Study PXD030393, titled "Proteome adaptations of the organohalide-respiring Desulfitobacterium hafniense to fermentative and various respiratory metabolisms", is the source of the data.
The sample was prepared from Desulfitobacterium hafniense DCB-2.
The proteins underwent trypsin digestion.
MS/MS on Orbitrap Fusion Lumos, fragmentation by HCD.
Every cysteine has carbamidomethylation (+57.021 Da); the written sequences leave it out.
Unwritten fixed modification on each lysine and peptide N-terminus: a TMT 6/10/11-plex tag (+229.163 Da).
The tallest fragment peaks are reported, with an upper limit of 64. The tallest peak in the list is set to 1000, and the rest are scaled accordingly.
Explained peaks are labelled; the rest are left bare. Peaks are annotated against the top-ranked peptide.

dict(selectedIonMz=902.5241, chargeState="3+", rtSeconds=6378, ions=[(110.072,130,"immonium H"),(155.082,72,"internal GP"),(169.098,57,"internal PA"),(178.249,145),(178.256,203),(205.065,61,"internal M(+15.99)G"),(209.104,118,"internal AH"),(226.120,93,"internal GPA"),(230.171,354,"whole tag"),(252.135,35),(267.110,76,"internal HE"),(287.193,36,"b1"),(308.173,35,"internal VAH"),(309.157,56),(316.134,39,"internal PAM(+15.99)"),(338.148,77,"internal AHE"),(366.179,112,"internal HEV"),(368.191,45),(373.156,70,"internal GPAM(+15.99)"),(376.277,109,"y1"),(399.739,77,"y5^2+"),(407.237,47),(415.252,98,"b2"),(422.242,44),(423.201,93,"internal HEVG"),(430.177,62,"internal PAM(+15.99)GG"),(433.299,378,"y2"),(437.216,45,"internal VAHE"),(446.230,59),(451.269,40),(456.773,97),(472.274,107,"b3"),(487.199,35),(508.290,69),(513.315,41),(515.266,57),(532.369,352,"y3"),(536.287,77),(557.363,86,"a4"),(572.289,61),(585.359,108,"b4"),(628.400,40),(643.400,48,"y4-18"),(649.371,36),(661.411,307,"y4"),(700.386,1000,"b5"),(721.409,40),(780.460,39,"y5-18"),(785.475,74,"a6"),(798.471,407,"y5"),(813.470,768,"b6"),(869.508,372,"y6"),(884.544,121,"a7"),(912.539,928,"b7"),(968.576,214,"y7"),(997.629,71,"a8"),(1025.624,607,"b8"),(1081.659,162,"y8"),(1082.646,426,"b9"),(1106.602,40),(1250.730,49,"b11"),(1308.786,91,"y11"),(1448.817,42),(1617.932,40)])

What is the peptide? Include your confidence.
{"GQGIDLVIGPAM(+15.99)GGILVAHEVGK": "99%"}

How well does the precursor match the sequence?
Using the theoretical m/z of 902.5190, one obtains an error of +5.7 ppm.